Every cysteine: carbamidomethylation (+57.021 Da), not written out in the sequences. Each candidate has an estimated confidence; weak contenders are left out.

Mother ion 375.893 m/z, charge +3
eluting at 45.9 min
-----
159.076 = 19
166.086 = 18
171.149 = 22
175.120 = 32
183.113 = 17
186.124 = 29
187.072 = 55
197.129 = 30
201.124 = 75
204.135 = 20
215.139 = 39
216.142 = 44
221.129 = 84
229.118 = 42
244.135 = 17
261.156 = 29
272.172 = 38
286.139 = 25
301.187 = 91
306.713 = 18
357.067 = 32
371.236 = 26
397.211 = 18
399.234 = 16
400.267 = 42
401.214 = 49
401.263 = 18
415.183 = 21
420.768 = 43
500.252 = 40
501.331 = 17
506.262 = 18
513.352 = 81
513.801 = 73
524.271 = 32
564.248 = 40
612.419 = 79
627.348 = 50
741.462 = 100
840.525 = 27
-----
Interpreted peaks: y1 +R = 175.12; y2 +P = 272.17; y3 +K = 400.27; y4 +I = 513.35; y5 +V = 612.42; y5²⁺ = 306.71; y6 +E = 741.46; y6²⁺ = 371.24; y7 +V = 840.53; y7²⁺ = 420.77; y9²⁺ +GE = 513.80; b3 +VGE = 286.14; int. GEVE = 415.18
Best hit: VGEVEVIKPR
Confidence: 99%
Elemental formula: C50H88N14O15
Calculated mass: 1124.6554 Da
Backbone bonds with an ion: 8 of 9
Protein's organism: Aquifex aeolicus
Neutral mass: 1124.657 Da

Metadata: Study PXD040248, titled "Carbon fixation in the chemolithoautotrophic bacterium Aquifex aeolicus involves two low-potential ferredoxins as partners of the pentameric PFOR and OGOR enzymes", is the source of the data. Organism: Aquifex aeolicus. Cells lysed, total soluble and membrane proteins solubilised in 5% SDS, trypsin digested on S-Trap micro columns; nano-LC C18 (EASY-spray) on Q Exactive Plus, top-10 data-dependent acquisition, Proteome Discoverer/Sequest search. Sample conditions: strain: VF5; material: cells; medium: SME mineral medium with thiosulfate under H2/CO2; time: late exponential phase; extract: total protein extract (5% SDS), S-Trap digestion. The enzyme used for digestion was trypsin. MS2 fragmentation method: HCD.